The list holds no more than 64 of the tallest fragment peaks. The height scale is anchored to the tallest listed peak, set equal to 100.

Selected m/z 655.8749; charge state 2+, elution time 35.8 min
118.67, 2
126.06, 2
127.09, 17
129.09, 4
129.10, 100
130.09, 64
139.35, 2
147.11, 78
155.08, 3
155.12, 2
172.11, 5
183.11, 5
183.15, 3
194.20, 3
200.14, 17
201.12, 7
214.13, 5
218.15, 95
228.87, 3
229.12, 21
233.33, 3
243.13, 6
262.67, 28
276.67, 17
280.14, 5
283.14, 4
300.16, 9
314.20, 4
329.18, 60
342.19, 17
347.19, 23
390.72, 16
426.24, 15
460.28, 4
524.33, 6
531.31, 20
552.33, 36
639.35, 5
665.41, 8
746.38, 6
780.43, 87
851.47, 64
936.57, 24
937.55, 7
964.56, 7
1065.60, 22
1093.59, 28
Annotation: {"147.11": "y(1) +K", "218.15": "y(2) +A", "347.19": "y(3) +E", "460.28": "y(4) +I", "531.31": "y(5) +A", "214.13": "b(1) +[+57.0215]-R", "342.19": "b(2) +Q", "552.33": "b(4) +PI", "665.41": "b(5) +L", "780.43": "b(6) +D", "390.72": "b(6)^2+", "851.47": "b(7) +A", "426.24": "b(7)^2+", "964.56": "b(8) +I", "1093.59": "b(9) +E", "129.10": "y(1)-H2O", "130.09": "y(1)-NH3", "200.14": "y(2)-H2O", "201.12": "y(2)-NH3", "329.18": "y(3)-H2O", "314.20": "a(2)", "524.33": "a(4)", "936.57": "a(8)", "1065.60": "a(9)", "229.12": "internal LD", "243.13": "internal IE", "300.16": "internal LDA"}
Interpretation: [+57.0215]-RQPILDAIEAK, probability 85%
PTMs: carbamidomethylation on the N-terminus; Monoisotopic mass: 1309.7354 Da; Explained intensity: 87%; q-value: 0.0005; Protein match: Serine/threonine-protein kinase 4 (STK4, Q13043); Residues: 470-480; Neutral mass: 1309.735 Da

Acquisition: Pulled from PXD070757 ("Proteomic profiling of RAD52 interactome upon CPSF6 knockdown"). Species sampled: Homo sapiens. Conditions of this sample: strain: HEK293T; material: cells; treatment: RAD52-FLAG bait; extract: anti-FLAG immunoprecipitation. Enzyme used for proteolysis: trypsin. Spectra were recorded on Q Exactive using HCD fragmentation.